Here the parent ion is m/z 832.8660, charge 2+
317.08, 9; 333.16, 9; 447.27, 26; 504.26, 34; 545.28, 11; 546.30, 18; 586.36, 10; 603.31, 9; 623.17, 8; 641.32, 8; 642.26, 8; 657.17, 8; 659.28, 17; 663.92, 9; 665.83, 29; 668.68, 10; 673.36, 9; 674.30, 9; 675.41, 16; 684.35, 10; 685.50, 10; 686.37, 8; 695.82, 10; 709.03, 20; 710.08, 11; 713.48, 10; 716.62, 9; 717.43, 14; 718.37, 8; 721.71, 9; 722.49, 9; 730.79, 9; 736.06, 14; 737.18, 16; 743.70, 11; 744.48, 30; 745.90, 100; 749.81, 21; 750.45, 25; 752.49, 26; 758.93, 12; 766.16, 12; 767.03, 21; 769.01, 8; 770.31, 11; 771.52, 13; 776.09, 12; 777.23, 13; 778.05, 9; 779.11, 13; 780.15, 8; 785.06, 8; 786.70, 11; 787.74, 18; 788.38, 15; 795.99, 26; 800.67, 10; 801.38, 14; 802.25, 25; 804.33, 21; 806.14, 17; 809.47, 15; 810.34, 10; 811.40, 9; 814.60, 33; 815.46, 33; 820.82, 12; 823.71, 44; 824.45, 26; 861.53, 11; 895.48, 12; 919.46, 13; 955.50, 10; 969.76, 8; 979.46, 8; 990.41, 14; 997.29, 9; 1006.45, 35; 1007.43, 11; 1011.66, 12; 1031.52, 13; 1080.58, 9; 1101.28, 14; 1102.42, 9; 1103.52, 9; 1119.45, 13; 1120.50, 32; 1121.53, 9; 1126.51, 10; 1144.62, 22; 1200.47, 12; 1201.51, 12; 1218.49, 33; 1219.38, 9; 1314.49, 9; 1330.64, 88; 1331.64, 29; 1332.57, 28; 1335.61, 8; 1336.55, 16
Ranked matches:
- SSC(cam)PLNSDEEVNKW | 0.99
Error: +1.6 ppm
Matched intensity: 39%
Cleavages seen: 10 of 13
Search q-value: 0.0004
From protein: Ester hydrolase C11orf54 (C11orf54, Q9H0W9)
Location: 224-237
Observed mass: 1663.717 Da
Residues whose order the peaks leave open: P4-L5, K13-W14
Explained peaks: 745.90: y12 2+ | 1330.64: y11 | 823.71: precursor-H2O 2+ | 1006.45: y8 | 1218.49: b11 | 1120.50: y9 | 1331.64: y11 isotope | 665.83: y11 2+ | 447.27: y3 | 804.33: y6 | 546.30: y4 | 659.28: b6 | 675.41: y5 | 990.41: b9 | 1119.45: b10 | 919.46: y7 | 1201.51: b11-NH3 | 1200.47: b11-H2O | 1007.43: y8 isotope | 545.28: b5 | 1219.38: b11 isotope | 1121.53: y9 isotope | 317.08: b3-H2O | 1314.49: b12-H2O | 333.16: y2 | 642.26: b6-NH3 | 641.32: b6-H2O

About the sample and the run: Material from Homo sapiens was analysed. Sample conditions: method: Orbitrap Fusion Lumos, chymotrypsin digest, CID. The peptides come from proteins digested with chymotrypsin. The data were collected using CID fragmentation. Fragments were measured at unit resolution, so match them within 0.5 m/z.